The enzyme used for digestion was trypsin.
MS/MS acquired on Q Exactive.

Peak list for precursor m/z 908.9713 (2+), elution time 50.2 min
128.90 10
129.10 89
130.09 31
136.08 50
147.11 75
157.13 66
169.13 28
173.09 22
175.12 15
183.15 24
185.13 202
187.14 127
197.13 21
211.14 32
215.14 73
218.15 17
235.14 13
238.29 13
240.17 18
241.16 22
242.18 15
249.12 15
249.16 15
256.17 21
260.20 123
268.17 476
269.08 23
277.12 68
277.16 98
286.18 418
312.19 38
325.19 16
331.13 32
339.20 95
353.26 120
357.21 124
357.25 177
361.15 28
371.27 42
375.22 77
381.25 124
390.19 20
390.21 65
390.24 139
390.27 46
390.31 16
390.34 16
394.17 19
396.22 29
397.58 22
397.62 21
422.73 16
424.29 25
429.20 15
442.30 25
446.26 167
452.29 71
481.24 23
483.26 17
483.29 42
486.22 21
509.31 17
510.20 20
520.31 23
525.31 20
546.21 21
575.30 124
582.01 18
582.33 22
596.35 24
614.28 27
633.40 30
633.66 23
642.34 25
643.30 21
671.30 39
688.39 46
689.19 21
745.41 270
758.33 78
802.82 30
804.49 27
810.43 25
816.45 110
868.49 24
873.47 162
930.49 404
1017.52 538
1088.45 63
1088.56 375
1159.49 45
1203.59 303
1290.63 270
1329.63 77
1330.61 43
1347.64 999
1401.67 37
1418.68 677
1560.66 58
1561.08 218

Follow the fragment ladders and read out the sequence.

Since the precursor at m/z 908.9713 has charge 2+, its neutral mass is 1815.928 Da.

Starting from water plus a proton (19.018), the y series reads from the C-terminus:
y1 147.11: +128.09 = K
y2 260.20: +113.09 = L/I
y3 375.22: +115.02 = D
y4 446.26: +71.04 = A
y5 575.30: +129.04 = E
y6 688.39: +113.09 = L/I
y7 745.41: +57.02 = G
y8 816.45: +71.04 = A
y9 873.47: +57.02 = G
y10 930.49: +57.02 = G
y11 1017.52: +87.03 = S
y12 1088.56: +71.04 = A
y13 1203.59: +115.03 = D
y14 1290.63: +87.04 = S
y15 1347.64: +57.01 = G
y16 1418.68: +71.04 = A
Remainder from the last y ion to MH+: 398.26 = a gap that this step does not resolve

b fragments, read from the N-terminus, starting with one proton (1.007):
b2 185.13: +184.12 = a mass that would fit A + L/I
b3 286.18: +101.05 = T

The complement of y 1418.68 lies 113.08 from b 286.18: L/I

Sequence with mass gaps: <184.12>TLAGSDASGGAGLEADLK. L is written for L/I.

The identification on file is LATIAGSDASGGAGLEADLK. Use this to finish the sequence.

184.12 = LA (calculated 184.121)
The whole peptide comes to 1815.921 Da, against 1815.928 measured.

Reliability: 0.99
Matched peaks:
- 129.10: y1-H2O
- 130.09: y1-NH3
- 147.11: y1
- 157.13: a2
- 173.09: int(AT)
- 185.13: b2
- 187.14: int(TI-CO)
- 197.13: int(TI-H2O)
- 215.14: int(TI)
- 242.18: y2-H2O
- 260.20: y2
- 268.17: b3-H2O
- 286.18: b3
- 331.13: int(AGSD)
- 357.21: y3-H2O
- 375.22: y3
- 381.25: b4-H2O
- 429.20: int(LEAD)
- 446.26: y4
- 452.29: b5-H2O
- 509.31: b6-H2O
- 575.30: y5
- 688.39: y6
- 745.41: y7
- 816.45: y8
- 873.47: y9
- 930.49: y10
- 1017.52: y11
- 1088.56: y12
- 1203.59: y13
- 1290.63: y14
- 1329.63: y15-H2O
- 1330.61: y15-NH3
- 1347.64: y15
- 1418.68: y16